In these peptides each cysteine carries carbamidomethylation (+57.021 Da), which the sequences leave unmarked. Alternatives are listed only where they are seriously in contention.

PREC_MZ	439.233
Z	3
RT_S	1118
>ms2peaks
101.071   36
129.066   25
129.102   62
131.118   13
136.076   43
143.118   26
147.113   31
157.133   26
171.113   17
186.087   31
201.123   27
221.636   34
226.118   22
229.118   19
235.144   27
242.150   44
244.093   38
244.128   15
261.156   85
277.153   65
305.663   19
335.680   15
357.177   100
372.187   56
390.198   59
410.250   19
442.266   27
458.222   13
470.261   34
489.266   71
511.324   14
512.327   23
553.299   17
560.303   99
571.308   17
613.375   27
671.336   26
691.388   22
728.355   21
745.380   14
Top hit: IQEVTGQAVENK
Reliability: 99%
PTMs: none
Formula: C55H94N16O21
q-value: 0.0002
Precursor neutral mass: 1314.677 Da
Order not shown by the fragments: I1-Q2, E3-V4, G6-Q7
Peak identities: 147.113 -> y1 | 261.156 -> y2 | 390.198 -> y3 | 489.266 -> y4 | 560.303 -> y5 | 745.380 -> y7 | 242.150 -> b2 | 470.261 -> b4 | 571.308 -> b5 | 129.102 -> y1-H2O | 244.128 -> y2-NH3 | 372.187 -> y3-H2O | 671.336 -> y6-NH3 | 335.680 -> y6-H2O++ | 728.355 -> y7-NH3 | 553.299 -> b5-H2O | 442.266 -> a4 | 143.118 -> internal AV-CO | 171.113 -> internal AV | 186.087 -> internal GQ | 201.123 -> internal VT | 229.118 -> internal EV | 244.093 -> internal EN | 357.177 -> internal QEV | 458.222 -> internal QEVT | 101.071 -> imm(Q)

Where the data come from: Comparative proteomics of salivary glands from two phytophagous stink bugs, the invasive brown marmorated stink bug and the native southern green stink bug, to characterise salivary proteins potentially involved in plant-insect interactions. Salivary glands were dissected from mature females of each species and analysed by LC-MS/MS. Salivary glands of four mature females per species dissected, sonicated in extraction buffer, centrifuged; reduced, alkylated, 2D Clean-Up Kit, in-solution trypsin digestion; nanoLC-ESI Q Exactive Plus, positive mode. Cleaved with trypsin. Acquired on Q Exactive Plus.